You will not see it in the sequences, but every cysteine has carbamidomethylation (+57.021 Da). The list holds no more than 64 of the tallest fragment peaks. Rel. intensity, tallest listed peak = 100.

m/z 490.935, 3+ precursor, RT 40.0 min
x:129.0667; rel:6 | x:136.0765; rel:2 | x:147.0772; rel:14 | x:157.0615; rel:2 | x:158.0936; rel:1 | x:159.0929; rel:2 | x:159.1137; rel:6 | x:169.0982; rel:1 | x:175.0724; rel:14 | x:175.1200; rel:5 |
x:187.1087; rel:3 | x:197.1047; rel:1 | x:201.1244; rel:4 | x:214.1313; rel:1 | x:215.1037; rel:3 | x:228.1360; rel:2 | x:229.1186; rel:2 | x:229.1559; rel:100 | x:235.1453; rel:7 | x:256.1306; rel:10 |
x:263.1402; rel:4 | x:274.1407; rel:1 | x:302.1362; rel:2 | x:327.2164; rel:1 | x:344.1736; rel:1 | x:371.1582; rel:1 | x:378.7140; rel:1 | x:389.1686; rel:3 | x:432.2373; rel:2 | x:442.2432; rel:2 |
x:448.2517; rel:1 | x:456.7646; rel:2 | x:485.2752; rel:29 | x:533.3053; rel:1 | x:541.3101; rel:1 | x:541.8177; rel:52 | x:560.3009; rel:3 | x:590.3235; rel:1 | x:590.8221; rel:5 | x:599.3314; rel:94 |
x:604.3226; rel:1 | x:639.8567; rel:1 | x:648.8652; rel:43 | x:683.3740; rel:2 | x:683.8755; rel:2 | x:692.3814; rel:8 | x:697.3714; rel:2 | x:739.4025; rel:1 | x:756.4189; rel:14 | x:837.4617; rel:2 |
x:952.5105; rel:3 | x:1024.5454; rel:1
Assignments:
mz,ion
599.3314,y10²⁺
541.8177,y9²⁺
648.8652,y11²⁺
485.2752,y8²⁺
175.0724,b2
147.0772,a2
756.4189,y6
256.1306,b3-H2O
692.3814,y12²⁺
159.1137,internal SV-CO
175.1200,y1
590.8221,y10-NH3²⁺
201.1244,internal DL-CO
389.1686,b4
215.1037,internal VD
187.1087,internal SV
560.3009,y4
952.5105,y8-NH3
229.1186,internal DL
697.3714,b7-H2O
159.0929,Imm-W
228.1360,internal VQ
442.2432,internal DLGR
157.0615,b2-H2O
683.8755,y12-NH3²⁺
302.1362,internal SVD
683.3740,y12-H2O²⁺
456.7646,y7²⁺
432.2373,y3
371.1582,b4-H2O
590.3235,y10-H2O²⁺
327.2164,internal LGR
158.0936,y1-NH3
214.1313,internal GR
169.0982,internal SV-H2O
533.3053,y9-NH3²⁺
378.7140,y6²⁺
448.2517,y7-NH3²⁺
639.8567,y11-H2O²⁺
274.1407,b3
344.1736,y2-NH3
Likeliest peptide: SSVDLGRPVQAWR, high, 99%
Modified residues: none; Chemical formula: C64H103N21O19; Theoretical neutral mass: 1469.7739 Da; Explained intensity: 74%; Protein's organism: Homo sapiens; Precursor neutral mass: 1469.783 Da; Residues the ladder does not order: P8-V9, A11-W12

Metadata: Organism of origin: Homo sapiens. Which fragmentation method? HCD.